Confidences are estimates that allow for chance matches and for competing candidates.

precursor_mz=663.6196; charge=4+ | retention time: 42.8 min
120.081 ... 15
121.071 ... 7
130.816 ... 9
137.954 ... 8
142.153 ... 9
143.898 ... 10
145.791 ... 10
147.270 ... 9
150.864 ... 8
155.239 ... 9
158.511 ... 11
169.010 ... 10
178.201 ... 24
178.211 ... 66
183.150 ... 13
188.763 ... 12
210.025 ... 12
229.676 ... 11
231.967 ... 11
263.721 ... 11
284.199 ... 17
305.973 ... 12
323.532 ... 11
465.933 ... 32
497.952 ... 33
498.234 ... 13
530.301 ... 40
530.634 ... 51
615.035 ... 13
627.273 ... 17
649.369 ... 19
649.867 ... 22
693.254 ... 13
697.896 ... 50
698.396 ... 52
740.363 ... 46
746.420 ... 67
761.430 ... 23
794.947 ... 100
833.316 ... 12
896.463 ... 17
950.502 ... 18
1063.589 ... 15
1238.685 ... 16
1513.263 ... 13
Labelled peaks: 794.947 = y15(2+); 746.420 = y14(2+); 698.396 = y13(2+) 13C; 530.634 = y15(3+) 13C; 697.896 = y13(2+); 740.363 = b7; 530.301 = y15(3+); 497.952 = y14(3+); 649.867 = y12(2+) 13C; 649.369 = y12(2+); 950.502 = b9; 627.273 = b6; 1063.589 = b10; 498.234 = b5
Proposed peptide: NPNATELPLLPPPPSLPTIGAETRR, strong
Formula: C118H195N33O36
Calculated monoisotopic mass: 2650.4442 Da
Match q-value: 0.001
From protein: Histone-lysine N-methyltransferase SETD5 (SETD5, Q9C0A6)
Location: 417-441
Observed mass: 2650.449 Da

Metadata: The material is from Homo sapiens. The study asks how SETD5 drives stemness of colorectal cancer cells and whether it mediates OGT-catalyzed O-GlcNAcylation of RNA polymerase II. For mass spectrometry, Flag-tagged SETD5 was expressed in HEK293T cells together with OGT under OGA inhibitor (Thiamet-G) treatment, immunoprecipitated, and gel-digested to map its O-GlcNAcylation sites. Sample details: material: cells; genotype: overexpression of Flag-tagged SETD5 and OGT; treatment: Thiamet-G (OGA inhibitor); extract: anti-FLAG immunoprecipitation, SETD5 gel band in-gel tryptic digest. Digested with trypsin. How were the spectra acquired? On Orbitrap Fusion Lumos, using HCD.